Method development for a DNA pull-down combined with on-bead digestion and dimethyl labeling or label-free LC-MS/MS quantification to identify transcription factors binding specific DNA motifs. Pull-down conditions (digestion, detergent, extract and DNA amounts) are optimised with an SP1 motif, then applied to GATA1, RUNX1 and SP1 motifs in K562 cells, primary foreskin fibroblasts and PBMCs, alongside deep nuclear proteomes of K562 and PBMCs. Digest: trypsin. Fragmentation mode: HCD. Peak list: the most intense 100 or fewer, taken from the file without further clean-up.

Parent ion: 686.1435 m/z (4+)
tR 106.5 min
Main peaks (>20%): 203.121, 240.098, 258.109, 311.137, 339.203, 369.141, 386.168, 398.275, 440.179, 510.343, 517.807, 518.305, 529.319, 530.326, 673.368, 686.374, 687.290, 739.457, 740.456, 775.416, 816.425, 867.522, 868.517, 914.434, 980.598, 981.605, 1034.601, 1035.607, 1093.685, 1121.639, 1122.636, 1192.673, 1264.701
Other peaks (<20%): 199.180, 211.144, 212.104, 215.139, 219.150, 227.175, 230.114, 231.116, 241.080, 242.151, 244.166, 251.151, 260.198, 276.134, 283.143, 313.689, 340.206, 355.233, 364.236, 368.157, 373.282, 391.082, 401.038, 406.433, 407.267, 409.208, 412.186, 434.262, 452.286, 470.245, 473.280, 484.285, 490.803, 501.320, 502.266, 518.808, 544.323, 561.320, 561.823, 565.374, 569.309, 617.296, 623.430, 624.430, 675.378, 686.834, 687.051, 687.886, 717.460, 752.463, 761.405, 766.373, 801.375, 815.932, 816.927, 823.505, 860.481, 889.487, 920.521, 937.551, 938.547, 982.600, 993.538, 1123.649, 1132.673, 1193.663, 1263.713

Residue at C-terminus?
Lysine, i.e. K.

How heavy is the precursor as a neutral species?
It is 2740.545 Da, since (m/z − 1.00728) × 4 gives that value.

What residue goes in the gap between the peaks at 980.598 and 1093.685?
The difference is 113.087, which corresponds to leucine or isoleucine (L/I), residue mass 113.084.

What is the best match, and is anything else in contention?
KAVVMPLQLIQEQAASPNAEIHILK (99%)

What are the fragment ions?
1034.60: y9, 529.32: b5, 867.52: b8, 1121.64: y10, 1035.61: y9 isotope, 517.81: y9++, 980.60: b9, 339.20: int(PLQ), 1192.67: y11, 530.33: b5 isotope, 739.46: b7, 981.61: b9 isotope, 398.28: b4, 1122.64: y10 isotope, 203.12: int(VM-CO), 740.46: b7 isotope, 510.34: y4, 518.31: y9++ isotope, 1093.69: b10, 240.10: int(QE-H2O), 816.43: y15-NH3++, 258.11: int(QE), 386.17: int(QEQ), 283.14: int(PNA), 212.10: int(PN), 561.32: y10++, 752.46: y6, 938.55: y8 isotope, 242.15: int(LQ), 815.93: y15-H2O++, 920.52: y8-NH3, 260.20: y2, 1123.65: y10 2nd isotope, 937.55: y8, 199.18: int(LI-CO), 982.60: b9 2nd isotope, 313.69: b6++, 518.81: y9++ 2nd isotope, 1263.71: y12, 816.93: y15-NH3++ isotope, 993.54: y18-NH3++, 623.43: y5, 452.29: int(PLQL), 412.19: int(PNAE), 565.37: int(PLQLI), 823.51: y7, 434.26: b8++, 490.80: b9++, 230.11: int(AAS), 355.23: int(LQL), 470.25: int(MPLQ), 231.12: int(VM), 251.15: int(IH), 364.24: int(IHI), 227.18: int(LI), 211.14: int(PL), 340.21: int(PLQ) isotope, 373.28: y3, 368.16: int(QEQ-H2O)

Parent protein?
Kinesin-like protein KIF22 (KIF22, Q14807), residues 528 to 552.

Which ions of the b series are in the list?
b4, b5, b6, b7, b8, b9 and b10.

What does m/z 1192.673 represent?
The peak at m/z 1192.673 is the ion y11, which here means the last 11 residues (ASPNAEIHILK), charge 1+.